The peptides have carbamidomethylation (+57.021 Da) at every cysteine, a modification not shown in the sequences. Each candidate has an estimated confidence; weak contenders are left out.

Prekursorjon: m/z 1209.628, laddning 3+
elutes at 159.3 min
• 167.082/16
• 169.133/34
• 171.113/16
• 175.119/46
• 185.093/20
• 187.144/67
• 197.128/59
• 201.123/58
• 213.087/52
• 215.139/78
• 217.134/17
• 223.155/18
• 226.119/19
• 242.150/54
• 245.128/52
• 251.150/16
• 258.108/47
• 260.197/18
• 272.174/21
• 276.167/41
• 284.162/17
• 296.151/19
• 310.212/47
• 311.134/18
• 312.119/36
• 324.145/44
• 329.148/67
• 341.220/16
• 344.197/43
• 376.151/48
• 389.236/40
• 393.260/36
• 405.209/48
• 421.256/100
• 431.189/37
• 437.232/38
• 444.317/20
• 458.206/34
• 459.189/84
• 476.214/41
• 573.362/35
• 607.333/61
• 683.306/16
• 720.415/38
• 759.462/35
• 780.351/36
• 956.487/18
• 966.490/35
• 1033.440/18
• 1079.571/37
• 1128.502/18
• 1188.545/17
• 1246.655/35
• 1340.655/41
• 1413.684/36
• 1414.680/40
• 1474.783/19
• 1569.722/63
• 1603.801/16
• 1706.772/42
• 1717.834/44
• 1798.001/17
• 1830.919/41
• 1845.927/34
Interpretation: AVIHWIMDIPFVLSANLHGGDLVANYPYDETR - 90%
Modifications: none | Intensity explained: 36% | Source protein: Carboxypeptidase E (CPE, A0ABI7X3K8) | Taxon: Felis catus | Observed mass: 3625.862 Da | Residues the ladder does not order: A1-V2, I3-H4, M7-D8, P10-L17, G19-D21, L22-V23, A24-Y26, Y28-D29
What each peak is: y1 175.119; y2 276.167; y3 405.209; y5 683.306; y6 780.351; y9 1128.502; y11 1340.655; y14 1569.722; y15 1706.772; y28++ 1603.801; b2 171.113; b4 421.256; b5 607.333; b6 720.415; b8 966.490; b9 1079.571; b31-H2O++ 1717.834; a4 393.260; internal PFV 344.197; internal PYD 376.151; internal IHW 437.232

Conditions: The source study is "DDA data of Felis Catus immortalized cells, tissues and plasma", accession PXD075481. The analysed material came from Felis catus. Enzyme used for proteolysis: trypsin. Spectra were recorded on Q Exactive HF using HCD fragmentation.